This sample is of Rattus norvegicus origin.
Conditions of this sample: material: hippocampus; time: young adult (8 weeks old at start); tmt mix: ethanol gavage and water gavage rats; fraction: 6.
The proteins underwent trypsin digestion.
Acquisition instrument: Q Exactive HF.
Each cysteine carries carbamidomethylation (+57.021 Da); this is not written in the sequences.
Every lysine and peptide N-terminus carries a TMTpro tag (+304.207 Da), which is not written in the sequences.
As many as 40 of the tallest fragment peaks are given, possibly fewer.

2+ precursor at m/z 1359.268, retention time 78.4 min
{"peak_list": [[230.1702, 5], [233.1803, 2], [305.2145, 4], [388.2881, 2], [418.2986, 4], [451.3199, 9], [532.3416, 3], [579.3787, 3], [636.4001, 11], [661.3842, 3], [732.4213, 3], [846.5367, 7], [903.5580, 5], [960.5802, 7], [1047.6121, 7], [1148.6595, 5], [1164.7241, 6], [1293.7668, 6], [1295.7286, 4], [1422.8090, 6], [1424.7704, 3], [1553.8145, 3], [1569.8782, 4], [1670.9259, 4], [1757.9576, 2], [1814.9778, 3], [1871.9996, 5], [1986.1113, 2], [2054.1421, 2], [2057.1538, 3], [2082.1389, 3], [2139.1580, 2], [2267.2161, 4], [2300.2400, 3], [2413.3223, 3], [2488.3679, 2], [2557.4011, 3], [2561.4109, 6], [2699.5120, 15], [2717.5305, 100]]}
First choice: LNEAKEEFTSGGPLGQK (0.99)
Mods: only the fixed ones; Elemental formula: C102[13C]21H200N24[15N]6O37; Theoretical neutral mass: 2716.5217 Da; Matched intensity: 86%; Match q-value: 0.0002; Species: Rattus norvegicus; Observed mass: 2716.521 Da
Fragment annotation: prec = 2717.53; y3 = 636.40; y1 = 451.32; y7 = 960.58; y5 = 846.54; y8 = 1047.61; b5 = 1164.72; b7 = 1422.81; b6 = 1293.77; y6 = 903.56; b12 = 1872.00; y9 = 1148.66; b1 = 418.30; b8 = 1569.88; y10 = 1295.73; b16 = 2267.22; b9 = 1670.93; cleaved tag = 305.21; y12 = 1553.81; b3 = 661.38; y11 = 1424.77; y16 = 2300.24; b14 = 2082.14; y14 = 2057.15; b4 = 732.42; y2 = 579.38; b11 = 1814.98; b2 = 532.34; b10 = 1757.96; y13 = 1986.11; b15 = 2139.16; a14 = 2054.14